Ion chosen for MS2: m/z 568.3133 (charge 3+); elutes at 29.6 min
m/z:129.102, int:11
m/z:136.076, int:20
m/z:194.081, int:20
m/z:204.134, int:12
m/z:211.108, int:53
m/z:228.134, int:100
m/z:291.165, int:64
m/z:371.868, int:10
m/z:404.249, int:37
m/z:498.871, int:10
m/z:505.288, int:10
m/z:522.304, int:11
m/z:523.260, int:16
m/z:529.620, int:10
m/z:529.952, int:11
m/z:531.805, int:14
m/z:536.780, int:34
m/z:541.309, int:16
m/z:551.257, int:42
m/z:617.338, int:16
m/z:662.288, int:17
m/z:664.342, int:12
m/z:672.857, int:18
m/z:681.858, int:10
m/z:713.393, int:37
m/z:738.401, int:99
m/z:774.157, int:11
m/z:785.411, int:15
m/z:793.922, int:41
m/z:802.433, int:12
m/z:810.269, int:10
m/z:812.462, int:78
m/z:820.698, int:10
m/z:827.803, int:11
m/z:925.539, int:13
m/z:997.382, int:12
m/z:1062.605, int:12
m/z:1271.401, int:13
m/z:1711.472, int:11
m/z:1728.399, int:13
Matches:
1. VQLENGHIVTAHISGK - confident, 99%
Mods: none | Chemical formula: C74H123N23O23 | Precursor mass error: +1.1 ppm | Intensity explained: 66% | Taxon: Candidatus Thiodictyon | Stretches of unproven order: N5-G6, T10-A11, G15-K16
Interpreted peaks:
- y(1)-H2O, 129.102
- y(2), 204.134
- b(2)-NH3, 211.108
- b(2), 228.134
- y(3), 291.165
- y(4), 404.249
- y(10)++, 531.805
- y(5), 541.309
- y(12)++, 617.338
- y(13)-H2O++, 672.857
- y(13)++, 681.858
- y(7), 713.393
- y(14)++, 738.401
- y(15)-NH3++, 793.922
- y(15)++, 802.433
- y(8), 812.462
- y(9), 925.539
- y(10), 1062.605

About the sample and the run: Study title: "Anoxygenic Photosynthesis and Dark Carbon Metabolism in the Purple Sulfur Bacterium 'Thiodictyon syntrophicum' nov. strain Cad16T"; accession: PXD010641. The sample was obtained from Candidatus Thiodictyon syntrophicum str. Cad16. Purple sulfur bacterium str. Cad16T cultures were incubated in dialysis bags in the Lake Cadagno chemocline for three months. Samples were taken during day (light) and night (dark) to compare the proteome by label-free quantitative proteomics. Sample details: strain: Cad16T; genome: GCA_002813775.1; material: cells from in situ dialysis bag culture; medium: autotrophic Pfennig's medium II; setting: Lake Cadagno chemocline, in situ. Proteolysis: trypsin. MS2 spectra: HCD, acquired on Q Exactive.